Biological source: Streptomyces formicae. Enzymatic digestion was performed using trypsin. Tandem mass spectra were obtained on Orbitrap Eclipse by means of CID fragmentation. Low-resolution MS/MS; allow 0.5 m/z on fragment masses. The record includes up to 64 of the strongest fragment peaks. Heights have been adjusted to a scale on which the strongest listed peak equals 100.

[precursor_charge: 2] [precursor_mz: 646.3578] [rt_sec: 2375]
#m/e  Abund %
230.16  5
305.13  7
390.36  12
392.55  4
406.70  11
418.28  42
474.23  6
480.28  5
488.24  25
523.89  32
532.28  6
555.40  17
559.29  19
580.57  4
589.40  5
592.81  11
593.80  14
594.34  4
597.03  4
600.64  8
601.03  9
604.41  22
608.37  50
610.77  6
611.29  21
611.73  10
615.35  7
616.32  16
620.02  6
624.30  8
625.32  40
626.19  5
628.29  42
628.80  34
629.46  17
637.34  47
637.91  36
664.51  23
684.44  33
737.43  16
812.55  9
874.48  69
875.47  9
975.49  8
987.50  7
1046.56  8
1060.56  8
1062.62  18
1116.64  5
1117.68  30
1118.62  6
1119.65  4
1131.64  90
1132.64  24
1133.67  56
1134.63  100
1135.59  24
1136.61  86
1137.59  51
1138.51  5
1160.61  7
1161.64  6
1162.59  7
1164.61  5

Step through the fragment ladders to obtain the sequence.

Precursor at m/z 646.3578 and 2+, hence neutral mass 1290.701 Da.

y ladder (C-terminus first), start = water + proton (19.018):
y(n) 480.28: +461.26 = a gap (residues unknown)
y(n) 608.37: +128.09 = Q
y(n) 737.43: +129.06 = E
y(n) 874.48: +137.05 = H
Step from the final y ion to the whole peptide (MH+): 417.23 = L/I with the terminal +304.21

b series, N-terminal end first, starting from the mass of a proton (1.007):
b1 418.28: +417.27 = L/I with the terminal +304.21
b2 555.40: +137.12 = H
b3 684.44: +129.04 = E
b4 812.55: +128.11 = Q
b5 975.49: +162.94 = Y
b6 1046.56: +71.07 = A
b7 1117.68: +71.12 = A
From the final b ion to the whole peptide (MH+ minus water): 156.02 = R

For the matched peptide, [+304.2071]-LHEQYAAR, the calculated mass is 1290.701 Da. Telling L from I takes more than these masses.

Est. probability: 99%
Labelled peaks: 480.28: y4, 608.37: y5, 737.43: y6, 874.48: y7, 418.28: b1, 555.40: b2, 684.44: b3, 812.55: b4, 975.49: b5, 1046.56: b6, 523.89: b6^2+, 1117.68: b7, 390.36: a1, 637.34: p-H2O^2+, 875.47: y7 M+1, 1118.62: b7 M+1